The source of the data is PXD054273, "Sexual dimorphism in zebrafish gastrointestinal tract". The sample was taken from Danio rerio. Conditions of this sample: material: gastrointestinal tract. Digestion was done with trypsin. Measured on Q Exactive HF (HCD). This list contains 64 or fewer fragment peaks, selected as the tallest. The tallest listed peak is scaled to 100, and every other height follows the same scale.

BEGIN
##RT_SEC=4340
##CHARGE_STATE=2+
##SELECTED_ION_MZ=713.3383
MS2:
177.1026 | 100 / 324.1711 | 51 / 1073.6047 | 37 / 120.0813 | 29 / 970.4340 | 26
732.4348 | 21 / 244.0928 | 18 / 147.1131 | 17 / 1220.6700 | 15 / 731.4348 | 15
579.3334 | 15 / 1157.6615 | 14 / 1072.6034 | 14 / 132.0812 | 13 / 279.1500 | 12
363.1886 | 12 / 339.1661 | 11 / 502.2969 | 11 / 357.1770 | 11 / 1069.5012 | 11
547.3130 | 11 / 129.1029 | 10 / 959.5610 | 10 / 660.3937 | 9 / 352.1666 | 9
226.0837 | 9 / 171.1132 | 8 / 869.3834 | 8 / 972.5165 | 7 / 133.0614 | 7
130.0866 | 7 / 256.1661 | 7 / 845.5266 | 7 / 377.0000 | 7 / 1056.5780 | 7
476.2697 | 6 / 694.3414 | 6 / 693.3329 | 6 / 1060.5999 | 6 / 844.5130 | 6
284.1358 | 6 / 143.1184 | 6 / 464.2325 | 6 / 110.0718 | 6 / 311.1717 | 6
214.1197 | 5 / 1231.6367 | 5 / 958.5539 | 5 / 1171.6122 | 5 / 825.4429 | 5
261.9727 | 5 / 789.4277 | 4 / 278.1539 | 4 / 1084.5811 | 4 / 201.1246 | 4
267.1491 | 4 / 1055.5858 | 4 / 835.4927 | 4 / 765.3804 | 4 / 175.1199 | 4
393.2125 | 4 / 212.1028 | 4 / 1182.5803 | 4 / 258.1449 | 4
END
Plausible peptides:
1) ENLVTFEEWMK, probability 99%
Formula: C65H96N14O20S
Calculated monoisotopic mass: 1424.6646 Da
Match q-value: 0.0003
Organism: Danio rerio
Neutral mass: 1424.662 Da
Order not fixed by the main ion series: E1-N2, F6-E8
Fragment assignments:
147.1131,y1
278.1539,y2
464.2325,y3
869.3834,y6
970.4340,y7
1069.5012,y8
1182.5803,y9
244.0928,b2
357.1770,b3
129.1029,y1-H2O
130.0866,y1-NH3
226.0837,b2-H2O
339.1661,b3-H2O
120.0813,imm(F)